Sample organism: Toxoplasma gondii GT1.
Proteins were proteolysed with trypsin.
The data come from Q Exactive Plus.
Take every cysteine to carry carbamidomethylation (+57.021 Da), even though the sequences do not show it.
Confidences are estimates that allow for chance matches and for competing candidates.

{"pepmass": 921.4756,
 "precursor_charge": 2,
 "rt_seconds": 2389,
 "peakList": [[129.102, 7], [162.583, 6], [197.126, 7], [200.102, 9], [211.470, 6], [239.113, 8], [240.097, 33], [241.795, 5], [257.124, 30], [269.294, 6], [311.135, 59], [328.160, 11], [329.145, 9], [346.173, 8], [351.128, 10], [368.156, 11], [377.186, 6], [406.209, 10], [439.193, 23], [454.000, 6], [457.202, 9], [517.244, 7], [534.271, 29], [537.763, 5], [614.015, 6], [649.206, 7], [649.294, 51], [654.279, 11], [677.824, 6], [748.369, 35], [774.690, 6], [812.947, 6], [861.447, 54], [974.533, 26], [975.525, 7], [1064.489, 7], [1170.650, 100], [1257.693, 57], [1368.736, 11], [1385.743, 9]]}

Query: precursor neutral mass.
The m/z less the proton mass (1.00728), all multiplied by 2, is 1840.937 Da.

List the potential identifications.
EAQQQSPVILVDQQMK - confident

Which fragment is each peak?
  1170.650 y10+
  311.135 b3-H2O+
  1257.693 y11+
  861.447 y7+
  649.294 y5+
  748.369 y6+
  257.124 internal QQ
  534.271 y4+
  974.533 y8+
  439.193 b4-H2O+
  654.279 b6-H2O+
  1368.736 y12-NH3+
  328.160 internal AQQ
  406.209 y3+
  329.145 b3+
  1385.743 y12+
  457.202 b4+
  200.102 internal AQ
  129.102 y1-H2O+
  197.126 internal PV
  517.244 y4-NH3+